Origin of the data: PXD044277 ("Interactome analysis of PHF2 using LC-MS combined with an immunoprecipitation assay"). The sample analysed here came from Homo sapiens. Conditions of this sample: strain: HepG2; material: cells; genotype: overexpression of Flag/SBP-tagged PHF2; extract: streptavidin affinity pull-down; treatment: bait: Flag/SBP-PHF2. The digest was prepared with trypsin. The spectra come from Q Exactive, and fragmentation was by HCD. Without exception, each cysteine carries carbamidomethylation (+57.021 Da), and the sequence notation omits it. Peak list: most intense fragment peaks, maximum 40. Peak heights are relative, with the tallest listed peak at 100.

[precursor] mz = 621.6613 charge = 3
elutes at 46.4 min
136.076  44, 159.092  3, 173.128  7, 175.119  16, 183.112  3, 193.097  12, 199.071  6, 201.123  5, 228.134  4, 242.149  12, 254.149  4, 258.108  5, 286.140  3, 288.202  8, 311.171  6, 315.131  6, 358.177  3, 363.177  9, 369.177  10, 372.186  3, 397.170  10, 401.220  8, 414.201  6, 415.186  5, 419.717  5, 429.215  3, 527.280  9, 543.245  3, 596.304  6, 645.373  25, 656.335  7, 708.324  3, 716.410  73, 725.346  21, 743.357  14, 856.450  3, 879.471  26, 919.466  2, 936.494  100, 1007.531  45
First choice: IQEGVESLAGYAD(-h2o)IFLR, highly likely, 85%
Modified residues: dehydration on D13
Intensity explained: 81%
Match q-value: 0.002
Source protein: Propionyl-CoA carboxylase beta chain, mitochondrial (PCCB, P05166)
Position in protein: 166-182
Peak identities: imm Y at 136.076, int(SL-CO) at 173.128, y1 at 175.119, int(SL-H2O) at 183.112, int(SL) at 201.123, b2 at 242.149, int(QE) at 258.108, int(EGV) at 286.140, y2 at 288.202, int(QEG) at 315.131, int(D(-h2o)IF) at 358.177, int(QEGV) at 414.201, int(AD(-h2o)IF) at 429.215, b5 at 527.280, y5 at 645.373, y6 at 716.410, b7-H2O at 725.346, b7 at 743.357, y7 at 879.471, y8-NH3 at 919.466, y8 at 936.494, y9 at 1007.531